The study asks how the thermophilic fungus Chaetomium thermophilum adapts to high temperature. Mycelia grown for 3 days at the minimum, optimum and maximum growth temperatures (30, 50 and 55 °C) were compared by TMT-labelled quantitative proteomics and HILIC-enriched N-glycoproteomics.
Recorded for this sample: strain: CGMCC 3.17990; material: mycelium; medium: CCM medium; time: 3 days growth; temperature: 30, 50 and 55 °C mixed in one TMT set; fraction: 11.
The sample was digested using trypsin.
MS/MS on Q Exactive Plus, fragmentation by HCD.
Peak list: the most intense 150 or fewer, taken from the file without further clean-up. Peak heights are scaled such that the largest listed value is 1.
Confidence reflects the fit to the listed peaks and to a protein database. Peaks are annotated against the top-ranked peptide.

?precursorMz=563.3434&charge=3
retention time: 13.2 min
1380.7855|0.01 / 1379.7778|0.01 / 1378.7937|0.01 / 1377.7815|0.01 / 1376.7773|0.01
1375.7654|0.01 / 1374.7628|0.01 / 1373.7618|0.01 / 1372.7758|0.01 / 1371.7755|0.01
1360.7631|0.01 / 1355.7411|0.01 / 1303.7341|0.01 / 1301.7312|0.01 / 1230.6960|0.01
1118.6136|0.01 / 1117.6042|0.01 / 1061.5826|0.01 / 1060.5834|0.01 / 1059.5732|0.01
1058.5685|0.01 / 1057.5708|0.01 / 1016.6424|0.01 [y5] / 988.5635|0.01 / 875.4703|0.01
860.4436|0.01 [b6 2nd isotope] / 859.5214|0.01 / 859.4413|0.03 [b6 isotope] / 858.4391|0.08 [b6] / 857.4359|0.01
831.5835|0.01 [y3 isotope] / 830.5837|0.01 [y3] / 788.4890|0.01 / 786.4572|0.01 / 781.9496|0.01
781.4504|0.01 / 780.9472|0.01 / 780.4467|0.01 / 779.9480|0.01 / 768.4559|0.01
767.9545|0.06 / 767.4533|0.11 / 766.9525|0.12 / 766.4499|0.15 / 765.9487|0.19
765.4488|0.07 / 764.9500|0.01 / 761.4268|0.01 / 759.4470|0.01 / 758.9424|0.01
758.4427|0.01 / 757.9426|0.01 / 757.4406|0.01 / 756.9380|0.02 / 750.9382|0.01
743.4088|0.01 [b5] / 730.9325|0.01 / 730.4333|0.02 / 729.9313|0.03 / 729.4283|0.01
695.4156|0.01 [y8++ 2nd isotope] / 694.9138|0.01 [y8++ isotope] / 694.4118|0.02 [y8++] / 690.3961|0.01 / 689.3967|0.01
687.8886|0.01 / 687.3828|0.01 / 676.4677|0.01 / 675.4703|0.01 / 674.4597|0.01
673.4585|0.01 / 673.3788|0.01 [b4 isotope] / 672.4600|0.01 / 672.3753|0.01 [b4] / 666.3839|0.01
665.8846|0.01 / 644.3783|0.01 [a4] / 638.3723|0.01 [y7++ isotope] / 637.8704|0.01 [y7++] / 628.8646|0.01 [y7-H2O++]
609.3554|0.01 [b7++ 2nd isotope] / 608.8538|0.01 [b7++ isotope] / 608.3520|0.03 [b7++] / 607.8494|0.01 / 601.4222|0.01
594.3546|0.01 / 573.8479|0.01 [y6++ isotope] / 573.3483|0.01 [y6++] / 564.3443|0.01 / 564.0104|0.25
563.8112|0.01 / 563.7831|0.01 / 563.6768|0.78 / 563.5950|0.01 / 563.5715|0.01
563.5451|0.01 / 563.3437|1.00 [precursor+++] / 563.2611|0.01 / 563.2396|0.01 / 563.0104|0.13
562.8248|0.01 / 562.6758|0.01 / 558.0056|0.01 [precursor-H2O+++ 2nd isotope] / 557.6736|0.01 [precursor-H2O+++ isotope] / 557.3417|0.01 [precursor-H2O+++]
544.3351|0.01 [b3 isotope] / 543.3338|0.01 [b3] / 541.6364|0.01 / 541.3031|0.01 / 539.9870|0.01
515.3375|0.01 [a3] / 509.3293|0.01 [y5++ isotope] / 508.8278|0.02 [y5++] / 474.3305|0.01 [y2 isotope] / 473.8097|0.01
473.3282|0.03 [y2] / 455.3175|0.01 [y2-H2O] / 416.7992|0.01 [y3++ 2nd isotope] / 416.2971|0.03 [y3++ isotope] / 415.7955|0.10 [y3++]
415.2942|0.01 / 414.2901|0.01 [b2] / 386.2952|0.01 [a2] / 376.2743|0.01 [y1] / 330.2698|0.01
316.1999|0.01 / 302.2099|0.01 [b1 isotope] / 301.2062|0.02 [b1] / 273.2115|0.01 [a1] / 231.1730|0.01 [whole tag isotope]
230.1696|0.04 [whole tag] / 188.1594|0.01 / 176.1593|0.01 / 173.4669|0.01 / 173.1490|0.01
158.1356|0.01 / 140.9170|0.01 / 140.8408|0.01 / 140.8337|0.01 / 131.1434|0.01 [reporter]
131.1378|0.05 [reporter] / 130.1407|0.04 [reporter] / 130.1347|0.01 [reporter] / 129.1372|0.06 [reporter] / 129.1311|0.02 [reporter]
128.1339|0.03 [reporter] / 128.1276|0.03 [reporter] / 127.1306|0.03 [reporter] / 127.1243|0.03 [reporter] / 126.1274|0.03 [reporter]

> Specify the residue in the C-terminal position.
Lysine, K.

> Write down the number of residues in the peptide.
Length: 9 residues.

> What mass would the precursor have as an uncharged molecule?
1687.008 Da. Working: subtract the proton mass 1.00728 from the m/z, then multiply by 3.

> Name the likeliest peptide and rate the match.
{"[TMT6plex]-ALEEADK[TMT6plex]PK[TMT6plex]": "very high"}